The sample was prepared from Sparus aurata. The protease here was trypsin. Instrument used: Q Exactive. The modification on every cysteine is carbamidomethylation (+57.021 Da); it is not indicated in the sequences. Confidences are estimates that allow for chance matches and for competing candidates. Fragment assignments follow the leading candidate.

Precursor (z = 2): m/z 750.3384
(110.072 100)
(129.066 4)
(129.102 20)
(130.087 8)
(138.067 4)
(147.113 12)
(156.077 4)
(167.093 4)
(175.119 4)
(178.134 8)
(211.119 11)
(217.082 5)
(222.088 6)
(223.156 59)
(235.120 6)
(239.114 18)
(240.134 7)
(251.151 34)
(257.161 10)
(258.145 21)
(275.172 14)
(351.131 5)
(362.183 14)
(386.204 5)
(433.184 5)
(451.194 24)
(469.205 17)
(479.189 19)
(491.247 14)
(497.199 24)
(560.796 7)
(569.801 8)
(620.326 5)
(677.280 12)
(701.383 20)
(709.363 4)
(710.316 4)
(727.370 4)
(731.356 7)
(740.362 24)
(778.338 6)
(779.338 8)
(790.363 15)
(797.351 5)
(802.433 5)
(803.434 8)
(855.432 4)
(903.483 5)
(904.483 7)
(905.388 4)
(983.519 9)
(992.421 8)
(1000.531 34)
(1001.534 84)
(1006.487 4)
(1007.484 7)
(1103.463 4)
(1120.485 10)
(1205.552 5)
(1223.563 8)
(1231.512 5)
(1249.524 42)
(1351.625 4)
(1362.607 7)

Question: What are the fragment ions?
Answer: 110.072 [imm. H] | 175.119 [y1] | 223.156 [a2] | 251.151 [b2] | 362.183 [b3-H2O] | 677.280 [y8] | 710.316 [b6] | 790.363 [y9] | 905.388 [y10] | 992.421 [y11] | 1103.463 [y12-NH3] | 1120.485 [y12] | 1231.512 [y13-H2O] | 1249.524 [y13] | 1362.607 [y14]

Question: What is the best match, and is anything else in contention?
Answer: HIEQSDLGCGGGGGR (confidence 99%)
Probably mixed in: EETHPTTPISEQK (2+, m/z 748.86): 147.113 [y1] | 275.172 [y2] | 491.247 [y4] | 497.199 [b4] | 701.383 [y6] | 802.433 [y7] | 903.483 [y8] | 1000.531 [y9] | 1006.487 [b9]